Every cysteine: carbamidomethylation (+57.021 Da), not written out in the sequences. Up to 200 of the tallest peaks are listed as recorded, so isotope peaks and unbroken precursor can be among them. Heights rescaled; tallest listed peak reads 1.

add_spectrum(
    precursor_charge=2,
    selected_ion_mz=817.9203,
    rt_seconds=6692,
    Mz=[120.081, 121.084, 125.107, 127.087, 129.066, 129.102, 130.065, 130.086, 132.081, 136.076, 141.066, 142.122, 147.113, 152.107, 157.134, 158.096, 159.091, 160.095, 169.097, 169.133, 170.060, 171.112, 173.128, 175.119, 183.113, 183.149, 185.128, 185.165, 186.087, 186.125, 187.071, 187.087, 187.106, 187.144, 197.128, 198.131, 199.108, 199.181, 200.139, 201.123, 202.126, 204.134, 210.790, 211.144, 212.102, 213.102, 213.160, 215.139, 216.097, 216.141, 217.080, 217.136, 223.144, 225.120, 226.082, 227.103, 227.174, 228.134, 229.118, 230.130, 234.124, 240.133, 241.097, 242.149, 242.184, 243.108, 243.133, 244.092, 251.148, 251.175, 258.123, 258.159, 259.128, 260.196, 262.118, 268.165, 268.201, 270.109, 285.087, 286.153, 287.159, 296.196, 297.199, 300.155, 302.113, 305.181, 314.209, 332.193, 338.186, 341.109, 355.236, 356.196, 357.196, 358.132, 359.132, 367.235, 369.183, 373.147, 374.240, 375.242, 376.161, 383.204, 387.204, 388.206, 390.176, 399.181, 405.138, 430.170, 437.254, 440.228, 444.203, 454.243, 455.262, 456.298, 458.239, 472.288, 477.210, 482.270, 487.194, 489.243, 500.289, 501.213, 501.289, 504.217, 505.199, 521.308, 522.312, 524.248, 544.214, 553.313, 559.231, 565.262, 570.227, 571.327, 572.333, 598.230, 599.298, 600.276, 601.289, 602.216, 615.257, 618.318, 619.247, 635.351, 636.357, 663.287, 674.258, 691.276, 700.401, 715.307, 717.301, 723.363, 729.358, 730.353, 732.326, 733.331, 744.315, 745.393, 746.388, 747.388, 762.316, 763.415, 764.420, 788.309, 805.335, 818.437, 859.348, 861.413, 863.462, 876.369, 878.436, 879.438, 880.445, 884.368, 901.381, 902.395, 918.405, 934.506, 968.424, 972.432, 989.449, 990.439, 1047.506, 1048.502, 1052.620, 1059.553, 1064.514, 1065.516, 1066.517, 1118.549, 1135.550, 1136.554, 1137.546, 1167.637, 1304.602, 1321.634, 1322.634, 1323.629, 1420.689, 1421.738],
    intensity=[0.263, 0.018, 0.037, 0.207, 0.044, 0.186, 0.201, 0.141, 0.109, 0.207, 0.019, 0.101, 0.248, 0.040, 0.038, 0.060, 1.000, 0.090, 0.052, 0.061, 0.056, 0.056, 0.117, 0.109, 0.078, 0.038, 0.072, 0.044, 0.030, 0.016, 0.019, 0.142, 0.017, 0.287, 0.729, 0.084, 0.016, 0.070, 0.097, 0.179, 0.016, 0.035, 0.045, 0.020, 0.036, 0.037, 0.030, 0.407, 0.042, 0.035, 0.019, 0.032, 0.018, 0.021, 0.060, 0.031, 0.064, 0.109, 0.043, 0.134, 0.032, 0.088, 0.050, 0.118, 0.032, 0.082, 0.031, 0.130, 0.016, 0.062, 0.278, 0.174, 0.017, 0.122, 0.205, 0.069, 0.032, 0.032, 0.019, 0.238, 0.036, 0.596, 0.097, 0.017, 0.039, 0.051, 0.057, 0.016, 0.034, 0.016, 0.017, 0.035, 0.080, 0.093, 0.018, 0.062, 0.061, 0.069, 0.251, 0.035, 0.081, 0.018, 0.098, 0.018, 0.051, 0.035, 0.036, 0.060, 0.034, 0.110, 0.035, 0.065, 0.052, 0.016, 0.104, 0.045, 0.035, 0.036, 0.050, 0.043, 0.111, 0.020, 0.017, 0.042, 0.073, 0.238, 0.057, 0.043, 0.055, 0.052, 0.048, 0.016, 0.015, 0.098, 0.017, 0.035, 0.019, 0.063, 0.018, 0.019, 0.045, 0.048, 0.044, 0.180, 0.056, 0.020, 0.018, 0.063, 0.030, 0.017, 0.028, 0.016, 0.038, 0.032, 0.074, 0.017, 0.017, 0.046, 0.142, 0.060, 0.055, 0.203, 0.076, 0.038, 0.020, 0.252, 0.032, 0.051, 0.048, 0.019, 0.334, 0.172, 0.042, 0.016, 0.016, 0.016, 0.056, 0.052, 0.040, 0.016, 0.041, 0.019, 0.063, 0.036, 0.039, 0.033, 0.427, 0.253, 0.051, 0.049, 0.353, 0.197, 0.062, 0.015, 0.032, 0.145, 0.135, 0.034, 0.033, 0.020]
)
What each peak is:
  147.113 y1
  260.196 y2
  374.240 y3
  521.308 y4
  635.351 y5
  763.415 y6
  878.436 y7
  1064.514 y8
  1135.550 y9
  1321.634 y10
  1420.689 y11
  215.139 b2
  314.209 b3
  500.289 b4
  571.327 b5
  129.102 y1-H2O
  130.086 y1-NH3
  242.184 y2-H2O
  618.318 y5-NH3
  746.388 y6-NH3
  861.413 y7-NH3
  524.248 y8-NH3++
  1304.602 y10-NH3
  197.128 b2-H2O
  296.196 b3-H2O
  553.313 b5-H2O
  187.144 a2
  472.288 a4
  173.128 int. TV-CO
  183.113 int. TV-H2O
  200.139 int. NI-CO
  201.123 int. TV
  216.097 int. DQ-CO
  228.134 int. NI
  230.130 int. WA-CO
  234.124 int. NF-CO
  243.108 int. QN
  244.092 int. DQ
  258.123 int. WA
  258.159 int. VW-CO
  262.118 int. NF
  286.153 int. VW
  302.113 int. WD
  376.161 int. NFN
  387.204 int. TVW
  390.176 int. QNF
  430.170 int. WDQ
  444.203 int. WAW
  458.239 int. TVWA
  489.243 int. NFNI
  501.213 int. AWDQ
  504.217 int. QNFN
  544.214 int. WDQN
  559.231 int. WAWD
  120.081 immonium F
  159.091 immonium W
  121.084 immonium F isotope
  160.095 immonium W isotope
  198.131 b2-H2O isotope
  202.126 int. TV isotope
  216.141 b2 isotope
  259.128 int. WA isotope
  287.159 int. VW isotope
  297.199 b3-H2O isotope
  375.242 y3 isotope
  388.206 int. TVW isotope
  501.289 b4 isotope
  522.312 y4 isotope
  572.333 b5 isotope
  636.357 y5 isotope
  747.388 y6-NH3 isotope
  764.420 y6 isotope
  879.438 y7 isotope
  880.445 y7 2nd isotope
  1065.516 y8 isotope
  1066.517 y8 2nd isotope
  1136.554 y9 isotope
  1322.634 y10 isotope
  1323.629 y10 2nd isotope
Match: LTVWAWDQNFNIK, probability 99%
PTMs: none; Chemical formula: C78H111N19O20; Calculated mass: 1633.8253 Da; Intensity explained: 66%; Precursor neutral mass: 1633.826 Da

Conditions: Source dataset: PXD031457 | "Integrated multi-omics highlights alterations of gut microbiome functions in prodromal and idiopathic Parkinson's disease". Recorded for this sample: organism: human gut metagenome; material: feces. Digestion of the proteins employed trypsin. The experiment used Q Exactive HF as its mass spectrometer.